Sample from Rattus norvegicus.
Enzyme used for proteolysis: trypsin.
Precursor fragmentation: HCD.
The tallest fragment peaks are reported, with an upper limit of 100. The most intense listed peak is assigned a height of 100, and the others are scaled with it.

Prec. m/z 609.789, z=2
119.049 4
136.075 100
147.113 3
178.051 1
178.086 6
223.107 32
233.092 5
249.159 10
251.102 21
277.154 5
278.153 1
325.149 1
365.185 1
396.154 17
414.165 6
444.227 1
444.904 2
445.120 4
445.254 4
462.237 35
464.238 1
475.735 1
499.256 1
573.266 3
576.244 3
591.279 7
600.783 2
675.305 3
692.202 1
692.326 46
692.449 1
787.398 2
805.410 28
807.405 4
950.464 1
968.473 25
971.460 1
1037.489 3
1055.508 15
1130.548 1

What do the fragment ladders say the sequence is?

Precursor at m/z 609.789 and 2+, hence neutral mass 1217.563 Da.

With water plus a proton (19.018) as the starting point, the y ladder from the C-terminus reads:
y1 147.113: +128.095 = K
y2 278.153: +131.040 = M
y3 365.185: +87.032 = S
y4 462.237: +97.052 = P
y5 591.279: +129.042 = E
y6 692.326: +101.047 = T
y7 805.410: +113.084 = L/I
y8 968.473: +163.063 = Y
y9 1055.508: +87.035 = S
MH+ - last y ion: 163.06 = Y

Series: b; read from: N-terminus; start: a proton (1.007):
b2 251.102: +250.095 = possibly S + Y
b3 414.165: +163.063 = Y

Answer: the peptide is YSYLTEPSMK, with calculated mass 1217.564 Da. The mass differences alone cannot distinguish L from I.

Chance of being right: 0.99
Annotation: y1 (147.113) | y2 (278.153) | y3 (365.185) | y4 (462.237) | y5 (591.279) | y6 (692.326) | y7 (805.410) | y8 (968.473) | y9 (1055.508) | b2 (251.102) | b3 (414.165) | y4-18 (444.227) | y5-18 (573.266) | y6-17 (675.305) | y7-18 (787.398) | y8-18 (950.464) | y8-18(2+) (475.735) | y9-18 (1037.489) | b2-18 (233.092) | b3-18 (396.154) | a2 (223.107) | precursor-18(2+) (600.783) | internal-YL-28 (249.159) | internal-YL (277.154) | immonium Y (136.075)